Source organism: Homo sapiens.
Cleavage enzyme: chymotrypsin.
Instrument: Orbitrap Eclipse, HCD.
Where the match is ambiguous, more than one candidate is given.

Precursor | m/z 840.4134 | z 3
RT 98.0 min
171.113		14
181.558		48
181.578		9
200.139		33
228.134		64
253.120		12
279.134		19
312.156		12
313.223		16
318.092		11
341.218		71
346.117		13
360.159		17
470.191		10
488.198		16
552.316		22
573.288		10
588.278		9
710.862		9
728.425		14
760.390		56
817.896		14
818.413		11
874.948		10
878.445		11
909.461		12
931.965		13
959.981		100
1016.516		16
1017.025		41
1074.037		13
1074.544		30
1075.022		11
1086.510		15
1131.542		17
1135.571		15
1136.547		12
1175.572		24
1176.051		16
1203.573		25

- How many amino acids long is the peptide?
  Peptide length = 22 residues.

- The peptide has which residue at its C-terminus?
  Y, tyrosine.

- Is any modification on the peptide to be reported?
  The answer is no.

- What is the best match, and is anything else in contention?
  LGSDDIGNIDVREPELEDLTRY (0.99)

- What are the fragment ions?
  552.316 is y4, 909.461 is y7, 1135.571 is y9, 710.862 is y11++, 760.390 is y12++, 817.896 is y13++, 959.981 is y16++, 1016.516 is y17++, 1074.037 is y18++, 1131.542 is y19++, 1203.573 is y21++, 171.113 is b2, 488.198 is b5, 470.191 is b5-H2O, 318.092 is int. SDD, 1074.544 is y18++ isotope

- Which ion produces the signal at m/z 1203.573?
  m/z: 1203.573 | Ion: y21++ | Description: the last 21 residues (GSDDIGNIDVREPELEDLTRY), charge 2+

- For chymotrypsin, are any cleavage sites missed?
  missed=3; after L1, L16 and L19.

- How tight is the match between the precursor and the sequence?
  The computed m/z is 840.4135; the error is therefore -0.1 ppm.

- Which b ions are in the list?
  b2 and b5.